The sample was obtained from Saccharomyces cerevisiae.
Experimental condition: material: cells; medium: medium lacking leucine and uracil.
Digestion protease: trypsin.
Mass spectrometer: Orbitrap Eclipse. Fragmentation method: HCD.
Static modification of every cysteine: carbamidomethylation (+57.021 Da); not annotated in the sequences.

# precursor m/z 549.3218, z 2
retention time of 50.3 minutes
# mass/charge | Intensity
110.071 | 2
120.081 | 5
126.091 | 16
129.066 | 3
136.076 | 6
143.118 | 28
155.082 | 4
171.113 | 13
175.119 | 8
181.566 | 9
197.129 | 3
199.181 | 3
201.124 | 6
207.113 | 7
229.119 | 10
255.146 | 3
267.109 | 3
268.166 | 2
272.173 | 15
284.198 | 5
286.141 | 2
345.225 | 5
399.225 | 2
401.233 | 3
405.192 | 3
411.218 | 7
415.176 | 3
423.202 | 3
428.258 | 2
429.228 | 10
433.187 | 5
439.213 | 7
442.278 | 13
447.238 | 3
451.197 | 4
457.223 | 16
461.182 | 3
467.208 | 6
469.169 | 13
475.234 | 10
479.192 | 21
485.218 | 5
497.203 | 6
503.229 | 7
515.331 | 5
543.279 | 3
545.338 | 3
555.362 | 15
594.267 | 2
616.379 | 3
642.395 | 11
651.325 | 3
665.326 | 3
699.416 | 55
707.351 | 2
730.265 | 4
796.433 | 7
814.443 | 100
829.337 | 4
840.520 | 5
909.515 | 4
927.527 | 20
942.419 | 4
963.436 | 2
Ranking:
#1 GLIDGSLK[+42.0106]PR - secure
Chemical formula: C48H84N14O15; Share of listed intensity explained: 60%; Bond coverage: 8 of 9; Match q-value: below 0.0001; Observed mass: 1096.629 Da; Stretches of unproven order: G1-L2
Peak annotations:
126.09: imm. K(ac)-17
143.12: a2
171.11: b2
175.12: y1
201.12: internal SL
229.12: internal ID
255.15: y2-17
268.17: internal K[+42.0106]P
272.17: y2
284.20: b3
286.14: internal IDG
399.23: b4
442.28: y3
543.28: b6
555.36: y4
642.40: y5
699.42: y6
796.43: y7-18
814.44: y7
909.52: y8-18
927.53: y8